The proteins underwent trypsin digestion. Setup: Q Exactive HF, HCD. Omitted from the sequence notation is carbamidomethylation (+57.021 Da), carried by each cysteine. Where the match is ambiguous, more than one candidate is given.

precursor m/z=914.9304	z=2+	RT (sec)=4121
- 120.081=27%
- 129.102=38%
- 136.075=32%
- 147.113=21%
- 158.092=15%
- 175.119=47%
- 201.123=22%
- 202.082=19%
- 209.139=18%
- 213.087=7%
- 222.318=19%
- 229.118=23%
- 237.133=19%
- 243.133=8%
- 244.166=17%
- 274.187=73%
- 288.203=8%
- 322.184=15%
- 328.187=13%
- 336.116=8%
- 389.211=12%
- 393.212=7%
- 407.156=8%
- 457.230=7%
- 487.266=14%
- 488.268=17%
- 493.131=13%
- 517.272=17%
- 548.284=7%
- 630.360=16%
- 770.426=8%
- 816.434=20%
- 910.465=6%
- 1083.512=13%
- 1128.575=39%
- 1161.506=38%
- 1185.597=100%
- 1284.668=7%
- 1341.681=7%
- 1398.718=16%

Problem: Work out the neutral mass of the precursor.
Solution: Using (m/z − 1.00728) × 2, the mass is 1827.846 Da.

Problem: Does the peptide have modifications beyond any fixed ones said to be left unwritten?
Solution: The answer is no.

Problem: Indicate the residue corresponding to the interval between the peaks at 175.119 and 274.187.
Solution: Measured gap 99.068 versus residue mass 99.068: a match to valine (V).

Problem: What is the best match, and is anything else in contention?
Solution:
* SNNDGGVGPSQWLQDVR | confident

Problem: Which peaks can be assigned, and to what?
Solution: 175.119 (y1 +R), 274.187 (y2 +V), 389.211 (y3 +D), 517.272 (y4 +Q), 630.360 (y5 +L), 816.434 (y6 +W), 1128.575 (y9 +PSQ), 1185.597 (y10 +G), 1284.668 (y11 +V), 1341.681 (y12 +G), 1398.718 (y13 +G), 202.082 (b2 +SN), 158.092 (y1-17)

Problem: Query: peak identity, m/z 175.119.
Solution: At m/z 175.119: y1, corresponding to the last residue (R), charge 1+.

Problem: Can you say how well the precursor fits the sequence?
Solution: Theoretical m/z 914.9323; mass error -2.0 ppm.

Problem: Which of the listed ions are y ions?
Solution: y1, y2, y3, y4, y5, y6, y9, y10, y11, y12 and y13.